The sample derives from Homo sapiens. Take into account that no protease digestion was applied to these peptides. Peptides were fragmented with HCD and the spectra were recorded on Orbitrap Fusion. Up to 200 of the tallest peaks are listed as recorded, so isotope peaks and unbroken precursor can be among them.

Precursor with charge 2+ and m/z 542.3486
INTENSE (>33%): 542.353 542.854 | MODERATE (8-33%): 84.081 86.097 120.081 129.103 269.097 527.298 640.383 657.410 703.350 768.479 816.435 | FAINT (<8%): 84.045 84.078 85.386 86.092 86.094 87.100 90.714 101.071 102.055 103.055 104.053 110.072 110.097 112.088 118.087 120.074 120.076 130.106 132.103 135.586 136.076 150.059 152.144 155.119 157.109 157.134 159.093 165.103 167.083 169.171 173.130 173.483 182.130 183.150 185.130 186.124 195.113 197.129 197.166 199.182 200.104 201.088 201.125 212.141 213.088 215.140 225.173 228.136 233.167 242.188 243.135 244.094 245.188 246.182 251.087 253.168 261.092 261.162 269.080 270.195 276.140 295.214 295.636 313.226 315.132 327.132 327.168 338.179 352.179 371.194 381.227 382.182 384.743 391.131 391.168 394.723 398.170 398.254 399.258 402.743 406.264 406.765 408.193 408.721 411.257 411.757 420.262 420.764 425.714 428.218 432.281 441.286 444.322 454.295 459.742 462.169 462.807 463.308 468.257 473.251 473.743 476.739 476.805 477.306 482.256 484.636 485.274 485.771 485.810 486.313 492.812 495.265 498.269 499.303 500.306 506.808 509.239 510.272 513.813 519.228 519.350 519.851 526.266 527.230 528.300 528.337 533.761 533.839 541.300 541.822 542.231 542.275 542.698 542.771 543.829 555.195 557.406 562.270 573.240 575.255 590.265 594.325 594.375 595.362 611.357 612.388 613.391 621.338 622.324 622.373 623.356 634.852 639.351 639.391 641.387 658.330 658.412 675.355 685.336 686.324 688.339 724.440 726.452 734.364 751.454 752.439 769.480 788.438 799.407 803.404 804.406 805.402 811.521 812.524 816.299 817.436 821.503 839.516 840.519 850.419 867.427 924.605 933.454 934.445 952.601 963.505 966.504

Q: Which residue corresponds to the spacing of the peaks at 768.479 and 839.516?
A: Observed difference: 71.037. Matching residue: alanine (A). Residue mass: 71.037.

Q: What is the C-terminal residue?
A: Leucine or isoleucine, L/I.

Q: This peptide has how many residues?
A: The peptide has 9 residues.

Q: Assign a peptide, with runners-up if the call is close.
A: RLQELKALL
Posterior probability: 0.99

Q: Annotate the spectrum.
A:
132.103 y1 +L
245.188 y2 +L
444.322 y4 +KA
557.406 y5 +L
270.195 b2 +RL
398.254 b3 +Q
527.298 b4 +E
640.383 b5 +L
768.479 b6 +K
384.743 b6^2
839.516 b7 +A
420.262 b7^2
952.601 b8 +L
476.805 b8^2
253.168 b2-NH3
381.227 b3-NH3
510.272 b4-NH3
622.373 b5-H2O
623.356 b5-NH3
751.454 b6-NH3
821.503 b7-H2O
411.257 b7-H2O^2
499.303 a4
612.388 a5
811.521 a7
924.605 a8
533.839 prec-NH3^2
542.353 prec^2
313.226 int LKA
371.194 int LQE
84.045 immonium E-H2O
84.081 immonium K-NH3
86.097 immonium L/I
101.071 immonium Q
102.055 immonium E
112.088 immonium R-NH3
87.100 immonium L/I isotope
399.258 b3 isotope
411.757 b7-H2O^2 isotope
420.764 b7^2 isotope
477.306 b8^2 isotope
500.306 a4 isotope
528.300 b4 isotope
542.854 prec^2 isotope
613.391 a5 isotope
641.387 b5 isotope
769.480 b6 isotope
812.524 a7 isotope
840.519 b7 isotope